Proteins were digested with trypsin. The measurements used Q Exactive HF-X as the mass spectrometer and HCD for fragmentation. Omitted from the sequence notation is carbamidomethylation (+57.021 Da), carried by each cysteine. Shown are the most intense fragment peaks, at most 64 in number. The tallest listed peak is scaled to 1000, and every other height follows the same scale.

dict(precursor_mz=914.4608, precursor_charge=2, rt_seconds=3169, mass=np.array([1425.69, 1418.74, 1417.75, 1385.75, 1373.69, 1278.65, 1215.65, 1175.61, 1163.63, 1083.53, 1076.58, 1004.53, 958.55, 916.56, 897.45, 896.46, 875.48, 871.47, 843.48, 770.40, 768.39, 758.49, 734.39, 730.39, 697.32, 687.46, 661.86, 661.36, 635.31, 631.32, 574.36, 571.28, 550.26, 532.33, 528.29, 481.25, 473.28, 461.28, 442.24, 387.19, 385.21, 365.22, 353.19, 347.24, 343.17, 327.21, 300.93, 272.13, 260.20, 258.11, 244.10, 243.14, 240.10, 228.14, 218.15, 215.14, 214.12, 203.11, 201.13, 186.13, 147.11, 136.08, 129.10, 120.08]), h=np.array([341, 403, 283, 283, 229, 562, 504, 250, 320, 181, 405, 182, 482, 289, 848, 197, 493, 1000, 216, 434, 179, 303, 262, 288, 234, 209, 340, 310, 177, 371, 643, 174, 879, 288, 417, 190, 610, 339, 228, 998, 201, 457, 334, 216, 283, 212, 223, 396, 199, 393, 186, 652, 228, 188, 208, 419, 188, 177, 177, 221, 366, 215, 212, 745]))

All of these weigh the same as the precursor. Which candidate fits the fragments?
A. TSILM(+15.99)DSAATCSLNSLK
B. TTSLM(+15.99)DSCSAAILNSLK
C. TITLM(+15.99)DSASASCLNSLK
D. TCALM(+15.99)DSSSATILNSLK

Final answer: B, TTSLM(+15.99)DSCSAAILNSLK. How many b and y ions does each candidate match? 4 for A, 10 for B, 6 for C and 4 for D.

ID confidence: 0.99
Fragment annotation:
550.26: b5
574.36: y5
1278.65: y12
272.13: b3-H2O
147.11: y1
1425.69: y13
461.28: y4
1163.63: y11
758.49: y7
916.56: y9
347.24: y3
129.10: y1-H2O
385.21: b4-H2O
260.20: y2
203.11: b2